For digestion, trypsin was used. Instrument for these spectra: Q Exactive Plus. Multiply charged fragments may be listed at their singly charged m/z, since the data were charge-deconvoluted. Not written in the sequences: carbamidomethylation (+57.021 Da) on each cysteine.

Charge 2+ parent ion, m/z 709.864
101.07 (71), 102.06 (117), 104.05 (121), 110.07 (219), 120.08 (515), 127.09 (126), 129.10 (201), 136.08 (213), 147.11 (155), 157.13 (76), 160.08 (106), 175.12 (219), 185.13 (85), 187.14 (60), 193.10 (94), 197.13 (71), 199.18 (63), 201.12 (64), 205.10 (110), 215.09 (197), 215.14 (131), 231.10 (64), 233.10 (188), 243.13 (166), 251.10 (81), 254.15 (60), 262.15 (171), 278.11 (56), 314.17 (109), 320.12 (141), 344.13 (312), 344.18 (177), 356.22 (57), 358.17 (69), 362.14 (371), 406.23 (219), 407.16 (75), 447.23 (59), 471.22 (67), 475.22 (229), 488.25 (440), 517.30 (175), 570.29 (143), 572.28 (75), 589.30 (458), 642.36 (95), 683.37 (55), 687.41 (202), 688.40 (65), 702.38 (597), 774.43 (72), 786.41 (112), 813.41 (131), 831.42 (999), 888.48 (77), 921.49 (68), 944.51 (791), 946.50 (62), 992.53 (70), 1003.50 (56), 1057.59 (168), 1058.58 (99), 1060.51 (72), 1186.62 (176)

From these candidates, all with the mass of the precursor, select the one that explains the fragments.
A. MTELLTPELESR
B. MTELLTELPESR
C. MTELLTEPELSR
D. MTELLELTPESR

Answer: D, MTELLELTPESR. Looking at matched b and y ions, we get 10 for A, 10 for B, 9 for C and 12 for D.

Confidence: near certain, 99%
Fragment matches: imm. E at 102.06; imm. M at 104.05; y1 at 175.12; int. LT-CO at 187.14; int. LT-H2O at 197.13; a2 at 205.10; b2-H2O at 215.09; int. LT at 215.14; int. TE at 231.10; b2 at 233.10; int. EL at 243.13; y2 at 262.15; b3-H2O at 344.13; int. TEL at 344.18; int. ELL at 356.22; b3 at 362.14; a4 at 447.23; y4-NH3 at 471.22; b4 at 475.22; y4 at 488.25; b5-H2O at 570.29; y5 at 589.30; y6 at 702.38; y7-H2O at 813.41; y7 at 831.42; y8 at 944.51; y9 at 1057.59; y10 at 1186.62